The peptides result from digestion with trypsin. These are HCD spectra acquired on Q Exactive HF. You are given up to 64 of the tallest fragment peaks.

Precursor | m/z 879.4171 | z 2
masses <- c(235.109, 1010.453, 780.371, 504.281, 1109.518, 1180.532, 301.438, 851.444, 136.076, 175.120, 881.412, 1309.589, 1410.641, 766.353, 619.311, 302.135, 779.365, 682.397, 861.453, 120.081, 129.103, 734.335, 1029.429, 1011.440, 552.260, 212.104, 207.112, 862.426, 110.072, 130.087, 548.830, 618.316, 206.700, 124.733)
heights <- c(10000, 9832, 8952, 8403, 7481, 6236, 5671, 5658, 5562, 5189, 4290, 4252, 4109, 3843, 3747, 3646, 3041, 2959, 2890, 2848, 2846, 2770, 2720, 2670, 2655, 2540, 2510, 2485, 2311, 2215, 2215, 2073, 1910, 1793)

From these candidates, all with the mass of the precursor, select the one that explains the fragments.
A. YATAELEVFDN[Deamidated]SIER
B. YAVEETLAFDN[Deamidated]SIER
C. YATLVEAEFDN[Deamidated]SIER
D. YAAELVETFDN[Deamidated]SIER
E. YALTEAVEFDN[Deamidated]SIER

E fits best.

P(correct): 98%
Interpreted peaks:
175.12  y1
504.28  y4
619.31  y5
734.34  y6
881.41  y7
1010.45  y8
1109.52  y9
1309.59  y11
1410.64  y12
235.11  b2
207.11  a2
302.14  internal TEA
120.08  imm. F
136.08  imm. Y